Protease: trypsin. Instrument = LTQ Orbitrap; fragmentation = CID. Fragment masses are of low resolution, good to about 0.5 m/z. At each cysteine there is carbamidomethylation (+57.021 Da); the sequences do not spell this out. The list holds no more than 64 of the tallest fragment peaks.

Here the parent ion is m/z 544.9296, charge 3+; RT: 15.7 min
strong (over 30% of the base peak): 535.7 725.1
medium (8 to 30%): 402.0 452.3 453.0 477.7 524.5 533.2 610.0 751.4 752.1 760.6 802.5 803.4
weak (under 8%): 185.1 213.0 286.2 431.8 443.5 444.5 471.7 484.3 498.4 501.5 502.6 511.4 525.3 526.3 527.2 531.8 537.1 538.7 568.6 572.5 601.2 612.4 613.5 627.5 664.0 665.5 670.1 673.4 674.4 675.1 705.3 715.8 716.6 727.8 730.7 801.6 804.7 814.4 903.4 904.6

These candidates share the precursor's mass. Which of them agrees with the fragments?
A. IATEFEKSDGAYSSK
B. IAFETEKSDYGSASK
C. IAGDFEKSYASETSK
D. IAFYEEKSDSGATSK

IATEFEKSDGAYSSK, choice A.

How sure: secure, 99%
Assignments:
* 185.1 = b2
* 286.2 = b3
* 471.7 = y9^2
* 477.7 = y13-H2O^3
* 484.3 = y4
* 610.0 = y11^2
* 612.4 = y6
* 613.5 = y6 iso1
* 715.8 = y13-H2O^2
* 725.1 = y13^2
* 751.4 = y14-H2O^2
* 760.6 = y14^2
* 802.5 = b7-NH3
* 803.4 = b7-NH3 iso1